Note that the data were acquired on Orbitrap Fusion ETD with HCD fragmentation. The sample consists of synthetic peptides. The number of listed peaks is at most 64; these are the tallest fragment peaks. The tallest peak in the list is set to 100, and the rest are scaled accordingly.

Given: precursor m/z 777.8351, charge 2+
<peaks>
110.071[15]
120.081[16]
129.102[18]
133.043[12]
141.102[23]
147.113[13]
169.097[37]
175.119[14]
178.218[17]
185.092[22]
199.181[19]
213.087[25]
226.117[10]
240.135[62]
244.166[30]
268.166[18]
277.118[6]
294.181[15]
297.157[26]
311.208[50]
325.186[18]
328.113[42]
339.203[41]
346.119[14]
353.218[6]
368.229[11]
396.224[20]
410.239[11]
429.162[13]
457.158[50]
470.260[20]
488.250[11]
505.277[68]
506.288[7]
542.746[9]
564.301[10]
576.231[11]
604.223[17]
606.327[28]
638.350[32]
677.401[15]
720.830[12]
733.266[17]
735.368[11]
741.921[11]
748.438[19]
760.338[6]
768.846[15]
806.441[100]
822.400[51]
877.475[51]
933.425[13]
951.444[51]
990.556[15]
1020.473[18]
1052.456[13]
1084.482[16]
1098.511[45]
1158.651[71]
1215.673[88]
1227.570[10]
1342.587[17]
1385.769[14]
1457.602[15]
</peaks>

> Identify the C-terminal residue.
Lysine, symbol K.

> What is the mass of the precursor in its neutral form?
A neutral mass of 1553.656 Da follows from (m/z − 1.00728) × 2.

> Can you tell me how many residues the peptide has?
The peptide is 13 residues long.

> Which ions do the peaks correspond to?
y1 = 147.113 | y2 = 294.181 | y4 = 505.277 | y5 = 606.327 | y6 = 735.368 | y7 = 822.400 | y8 = 951.444 | y9 = 1098.511 | y11 = 1342.587 | y12 = 1457.602 | b2 = 213.087 | b3 = 328.113 | b4 = 457.158 | b5 = 604.223 | b6 = 733.266 | y1-H2O = 129.102 | y4-NH3 = 488.250 | y8-H2O = 933.425 | a2 = 185.092 | a4 = 429.162 | a5 = 576.231 | internal-ESE = 346.119 | Imm-F = 120.081 | y4 isotope = 506.288

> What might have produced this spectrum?
PDDEFESETPNFK
P(correct): 0.99
Also possible: none close

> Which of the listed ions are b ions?
b2, b3, b4, b5 and b6.

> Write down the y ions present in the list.
y1, y2, y4, y5, y6, y7, y8, y9, y11 and y12.